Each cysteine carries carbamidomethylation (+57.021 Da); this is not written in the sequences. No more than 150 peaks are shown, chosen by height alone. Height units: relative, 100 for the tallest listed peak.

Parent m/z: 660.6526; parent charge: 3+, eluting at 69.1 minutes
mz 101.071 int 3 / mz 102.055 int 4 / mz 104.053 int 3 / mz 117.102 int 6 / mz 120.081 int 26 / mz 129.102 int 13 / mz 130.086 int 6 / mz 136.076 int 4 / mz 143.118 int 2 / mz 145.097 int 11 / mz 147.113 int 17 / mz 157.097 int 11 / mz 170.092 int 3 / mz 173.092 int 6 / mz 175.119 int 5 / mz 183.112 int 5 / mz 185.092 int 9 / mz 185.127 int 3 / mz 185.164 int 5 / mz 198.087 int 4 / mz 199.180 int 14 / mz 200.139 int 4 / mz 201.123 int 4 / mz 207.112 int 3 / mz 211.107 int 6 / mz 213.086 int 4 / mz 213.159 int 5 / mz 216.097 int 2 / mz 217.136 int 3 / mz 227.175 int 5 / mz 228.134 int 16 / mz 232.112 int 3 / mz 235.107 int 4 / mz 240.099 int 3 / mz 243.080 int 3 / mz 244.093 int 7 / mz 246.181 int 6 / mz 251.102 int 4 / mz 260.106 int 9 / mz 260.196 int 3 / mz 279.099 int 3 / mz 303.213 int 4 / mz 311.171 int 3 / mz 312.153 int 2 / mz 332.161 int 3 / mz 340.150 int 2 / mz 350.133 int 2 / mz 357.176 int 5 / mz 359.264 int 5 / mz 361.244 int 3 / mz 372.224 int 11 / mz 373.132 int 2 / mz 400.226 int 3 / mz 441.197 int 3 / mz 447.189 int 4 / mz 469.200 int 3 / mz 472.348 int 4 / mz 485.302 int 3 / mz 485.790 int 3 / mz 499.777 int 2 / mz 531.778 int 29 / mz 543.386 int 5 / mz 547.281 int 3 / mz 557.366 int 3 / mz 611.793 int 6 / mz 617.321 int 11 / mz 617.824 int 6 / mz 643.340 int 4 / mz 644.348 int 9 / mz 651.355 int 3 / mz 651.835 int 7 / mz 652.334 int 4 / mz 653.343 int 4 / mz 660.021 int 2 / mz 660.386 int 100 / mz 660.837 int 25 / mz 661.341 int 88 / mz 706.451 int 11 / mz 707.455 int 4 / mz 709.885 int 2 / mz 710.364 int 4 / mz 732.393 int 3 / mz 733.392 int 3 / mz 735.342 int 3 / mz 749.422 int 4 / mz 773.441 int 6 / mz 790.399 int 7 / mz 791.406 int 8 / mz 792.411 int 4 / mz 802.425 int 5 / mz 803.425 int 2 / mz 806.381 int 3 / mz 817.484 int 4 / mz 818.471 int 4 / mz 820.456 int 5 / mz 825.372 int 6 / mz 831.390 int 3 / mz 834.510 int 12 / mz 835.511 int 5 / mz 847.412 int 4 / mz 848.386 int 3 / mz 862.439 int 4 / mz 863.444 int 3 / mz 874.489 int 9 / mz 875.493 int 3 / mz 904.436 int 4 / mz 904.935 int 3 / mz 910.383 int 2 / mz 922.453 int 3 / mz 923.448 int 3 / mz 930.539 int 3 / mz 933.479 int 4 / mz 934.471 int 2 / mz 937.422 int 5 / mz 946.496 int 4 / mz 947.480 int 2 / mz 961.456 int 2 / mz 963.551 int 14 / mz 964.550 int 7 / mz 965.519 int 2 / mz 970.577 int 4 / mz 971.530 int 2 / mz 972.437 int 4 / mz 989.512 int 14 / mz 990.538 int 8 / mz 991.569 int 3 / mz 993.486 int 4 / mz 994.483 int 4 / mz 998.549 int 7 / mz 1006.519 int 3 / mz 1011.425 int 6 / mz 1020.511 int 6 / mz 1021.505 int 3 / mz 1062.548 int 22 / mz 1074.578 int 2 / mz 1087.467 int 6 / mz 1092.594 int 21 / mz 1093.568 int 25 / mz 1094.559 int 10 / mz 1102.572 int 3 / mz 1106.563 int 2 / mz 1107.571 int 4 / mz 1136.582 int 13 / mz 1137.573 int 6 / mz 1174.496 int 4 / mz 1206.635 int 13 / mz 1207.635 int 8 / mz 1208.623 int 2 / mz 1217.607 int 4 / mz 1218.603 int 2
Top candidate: TANDCIATLSAAFPEDKR - 90%
PTMs: only the fixed ones | Calculated mass: 1978.9418 Da | Mass error: -3.0 ppm | Backbone bonds with an ion: 10 of 17 | Observed mass: 1978.936 Da | Residues whose order the peaks leave open: T1-A2, D4-C5, I6-L9, F13-P14, E15-D16
Identified fragments:
m/z 175.119: y1
m/z 303.213: y2
m/z 547.281: y4
m/z 791.406: y6
m/z 862.439: y7
m/z 933.479: y8
m/z 1020.511: y9
m/z 709.885: y13++
m/z 847.412: y15++
m/z 904.436: y16++
m/z 173.092: b2
m/z 400.226: y3-H2O
m/z 1217.607: y11-NH3
m/z 145.097: a2
m/z 102.055: imm E
m/z 120.081: imm F
m/z 792.411: y6 13C
m/z 863.444: y7 13C
m/z 904.935: y16++ 13C
m/z 1021.505: y9 13C
m/z 1218.603: y11-NH3 13C
Probable second peptide in the scan: INEEQYALLVK [z=2] - y1 147.113, b2 228.134, y2 246.181, b3 357.176, y3 359.264, y4 472.348, y5 543.386, y6 706.451, y7 834.510, b8 961.456, y8 963.551, y9 1092.594, y10 1206.635

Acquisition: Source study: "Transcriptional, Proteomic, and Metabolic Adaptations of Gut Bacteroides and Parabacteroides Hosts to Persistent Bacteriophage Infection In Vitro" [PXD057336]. The digestion used trypsin. Acquired on Orbitrap Exploris 480 with HCD.